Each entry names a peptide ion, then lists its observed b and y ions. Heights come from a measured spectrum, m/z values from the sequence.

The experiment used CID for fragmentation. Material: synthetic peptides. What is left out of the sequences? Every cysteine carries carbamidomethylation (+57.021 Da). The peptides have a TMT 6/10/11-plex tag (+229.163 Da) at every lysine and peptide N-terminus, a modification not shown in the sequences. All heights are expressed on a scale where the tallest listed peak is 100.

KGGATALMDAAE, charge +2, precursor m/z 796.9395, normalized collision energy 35
472.800|9 = b6^2+,529.342|16 = b7^2+,587.428|2 = b1,594.862|10 = b8^2+,
652.376|100 = b9^2+,687.894|58 = b10^2+,701.471|1 = b3,723.413|36 = b11^2+,
772.508|1 = b4,873.556|2 = b5,944.593|3 = b6,1057.677|5 = b7,
1188.718|3 = b8,1303.744|1 = b9

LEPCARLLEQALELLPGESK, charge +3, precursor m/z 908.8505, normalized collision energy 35
343.254|2 = b1,373.716|4 = y5^2+,376.276|2 = y1,463.308|7 = y2,
472.297|6 = b2,592.350|3 = y3,649.372|5 = y4,656.368|7 = b9^2+,
720.398|4 = b10^2+,746.425|100 = y5,755.916|9 = b11^2+,812.458|14 = b12^2+,
859.509|11 = y6,876.979|52 = b13^2+,933.521|54 = b14^2+,972.593|6 = y7,
990.063|68 = b15^2+,1067.101|1 = b17^2+,1101.635|3 = y8,1127.127|16 = y18^2+,
1131.622|6 = b18^2+,1175.138|2 = b19^2+,1182.687|2 = b8,1191.649|4 = y19^2+,
1214.719|2 = y9,1285.756|6 = y10,1413.815|1 = y11,1752.952|1 = b13,
1866.036|1 = b14,1979.120|3 = b15

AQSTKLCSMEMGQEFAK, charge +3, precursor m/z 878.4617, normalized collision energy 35
301.207|4 = b1,376.276|18 = y1,429.266|5 = b2,447.313|14 = y2,
487.805|14 = b5^2+,516.298|2 = b3,544.347|13 = b6^2+,594.381|29 = y3,
617.346|4 = b4,624.363|20 = b7^2+,667.879|24 = b8^2+,723.424|25 = y4,
733.399|24 = b9^2+,773.849|2 = y11^2+,797.920|100 = b10^2+,830.391|3 = y12^2+,
851.482|21 = y5,863.441|33 = b11^2+,891.951|13 = b12^2+,908.504|39 = y6,
955.981|44 = b13^2+,974.604|5 = b5,1009.020|4 = y13^2+,1020.502|54 = b14^2+,
1039.544|30 = y7,1059.544|8 = y14^2+,1087.688|6 = b6,1094.036|29 = b15^2+,
1103.060|16 = y15^2+,1129.555|22 = b16^2+,1167.089|19 = y16^2+,1168.587|16 = y8,
1247.718|2 = b7,1299.627|5 = y9,1334.750|2 = b8,1386.660|5 = y10,
1465.791|1 = b9,1546.690|6 = y11,1594.833|3 = b10,1659.774|3 = y12,
1725.874|1 = b11

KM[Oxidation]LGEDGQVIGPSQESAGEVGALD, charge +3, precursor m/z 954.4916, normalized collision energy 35
375.187|1 = y4,474.256|2 = y5,574.823|5 = b6^2+,660.320|2 = y7,
667.363|12 = b8^2+,716.897|24 = b9^2+,731.357|2 = y8,773.439|100 = b10^2+,
801.950|17 = b11^2+,818.389|3 = y9,893.992|3 = b13^2+,904.569|4 = b4,
1022.543|10 = b15^2+,1066.059|3 = b16^2+,1101.578|6 = b17^2+,1130.088|2 = b18^2+,
1194.609|14 = b19^2+,1244.144|11 = b20^2+,1259.575|4 = y13,1272.654|4 = b21^2+,
1308.173|9 = b22^2+,1316.596|18 = y14,1429.681|4 = y15

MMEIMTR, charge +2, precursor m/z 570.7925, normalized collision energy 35
175.119|17 = y1,276.167|5 = y2,361.211|21 = b1,390.691|9 = y6^2+,
407.207|7 = y3,492.251|21 = b2,520.291|85 = y4,621.294|100 = b3,
649.334|11 = y5,734.378|70 = b4,780.374|38 = y6,865.418|62 = b5,
966.466|32 = b6

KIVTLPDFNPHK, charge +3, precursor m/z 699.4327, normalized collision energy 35
257.171|14 = y2^2+,294.218|3 = b1^2+,305.697|26 = y3^2+,350.760|8 = b2^2+,
362.719|3 = y4^2+,376.276|32 = y1,400.294|15 = b3^2+,436.253|29 = y5^2+,
450.818|32 = b4^2+,493.766|13 = y6^2+,507.360|52 = b5^2+,513.335|21 = y2,
542.293|32 = y7^2+,555.886|4 = b6^2+,587.428|6 = b1,598.835|3 = y8^2+,
610.387|79 = y3,613.400|69 = b7^2+,649.359|6 = y9^2+,686.934|13 = b8^2+,
724.430|5 = y4,743.955|100 = b9^2+,755.435|2 = y11^2+,792.482|5 = b10^2+,
799.581|6 = b3,861.011|11 = b11^2+,871.499|15 = y5,900.628|7 = b4,
986.526|5 = y6,1013.712|23 = b5,1083.578|23 = y7,1196.662|1 = y8,
1225.792|18 = b7,1297.710|4 = y9,1372.860|3 = b8,1486.903|9 = b9

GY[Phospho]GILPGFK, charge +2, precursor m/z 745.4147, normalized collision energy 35
287.192|2 = b1,376.276|12 = y1,523.344|7 = y2,530.221|4 = b2,
580.366|5 = y3,587.243|5 = b3,677.418|100 = y4,700.327|26 = b4,
790.502|15 = y5,813.411|66 = b5,903.586|1 = y6,910.464|1 = b6,
960.608|4 = y7,967.485|4 = b7,1114.554|6 = b8,1203.638|1 = y8

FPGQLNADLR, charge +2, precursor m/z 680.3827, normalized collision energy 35
288.203|67 = y2,377.239|27 = b1,492.267|2 = y9^2+,531.313|2 = b3,
588.310|2 = y5,659.371|8 = b4,701.394|3 = y6,772.456|4 = b5,
886.474|4 = y8,957.536|3 = b7,983.527|58 = y9,1072.562|100 = b8,
1185.646|4 = b9

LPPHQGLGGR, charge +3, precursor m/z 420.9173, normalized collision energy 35
175.119|4 = y1,201.627|2 = y4^2+,230.137|5 = y5^2+,232.140|3 = y2,
289.162|15 = y3,294.167|4 = y6^2+,337.713|76 = b4^2+,343.254|50 = b1,
362.696|3 = y7^2+,401.742|73 = b5^2+,402.246|37 = y4,411.222|9 = y8^2+,
430.253|18 = b6^2+,440.307|22 = b2,459.267|100 = y5,459.749|29 = y9^2+,
486.795|11 = b7^2+,515.306|4 = b8^2+,537.360|15 = b3,543.817|5 = b9^2+,
587.326|64 = y6,674.419|23 = b4,724.385|6 = y7

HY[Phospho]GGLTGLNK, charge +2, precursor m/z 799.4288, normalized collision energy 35
367.229|51 = b1,376.276|43 = y1,381.240|2 = y5^2+,437.782|2 = y6^2+,
490.319|57 = y2,498.231|2 = b7^2+,603.403|25 = y3,610.259|42 = b2,
611.795|8 = b9^2+,660.424|100 = y4,667.280|17 = b3,724.302|23 = b4,
761.472|93 = y5,837.386|44 = b5,874.556|18 = y6,931.577|25 = y7,
938.433|7 = b6,988.599|87 = y8,995.455|8 = b7,1108.539|43 = b8,
1222.582|49 = b9,1231.629|60 = y9

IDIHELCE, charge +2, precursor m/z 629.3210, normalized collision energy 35
308.091|43 = y2,343.254|3 = b1,344.142|2 = y5^2+,354.716|22 = b4^2+,
400.684|2 = y6^2+,419.237|98 = b5^2+,421.175|15 = y3,458.281|73 = b2,
475.779|79 = b6^2+,550.218|12 = y4,555.794|100 = b7^2+,571.365|29 = b3,
687.277|10 = y5,708.424|42 = b4,800.361|34 = y6,837.467|60 = b5,
915.388|2 = y7,950.551|75 = b6,1110.582|2 = b7

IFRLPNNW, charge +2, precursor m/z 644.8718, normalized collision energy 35
205.097|1 = y1,319.140|3 = y2,343.254|11 = b1,380.258|1 = b4^2+,
428.784|3 = b5^2+,485.805|9 = b6^2+,490.323|5 = b2,530.236|13 = y4,
542.827|100 = b7^2+,646.424|2 = b3,759.508|9 = b4,799.421|5 = y6,
856.561|1 = b5,946.489|26 = y7,970.604|4 = b6,1084.646|3 = b7

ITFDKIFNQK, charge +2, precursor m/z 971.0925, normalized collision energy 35
343.254|8 = b1,376.276|10 = y1,444.302|5 = b2,504.334|11 = y2,
532.331|2 = b5^2+,591.370|3 = b3,618.377|100 = y3,662.407|1 = b7^2+,
675.911|4 = y7^2+,706.397|63 = b4,719.429|6 = b8^2+,749.445|7 = y8^2+,
765.446|26 = y4,783.458|9 = b9^2+,799.969|30 = y9^2+,878.530|15 = y5,
1063.655|16 = b5,1176.739|16 = b6,1235.788|55 = y6,1323.808|11 = b7,
1350.815|9 = y7,1437.851|11 = b8,1497.883|7 = y8,1565.909|10 = b9,
1598.931|18 = y9

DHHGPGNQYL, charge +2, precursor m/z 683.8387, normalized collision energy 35
295.165|1 = y2,345.197|47 = b1,387.198|1 = b5^2+,415.709|2 = b6^2+,
423.224|2 = y3,472.730|14 = b7^2+,482.256|41 = b2,537.267|62 = y4,
618.291|100 = b9^2+,619.315|95 = b3,676.336|34 = b4,691.341|20 = y6,
748.362|59 = y7,773.389|2 = b5,830.411|4 = b6,885.421|32 = y8,
944.454|11 = b7,1022.480|31 = y9,1072.512|1 = b8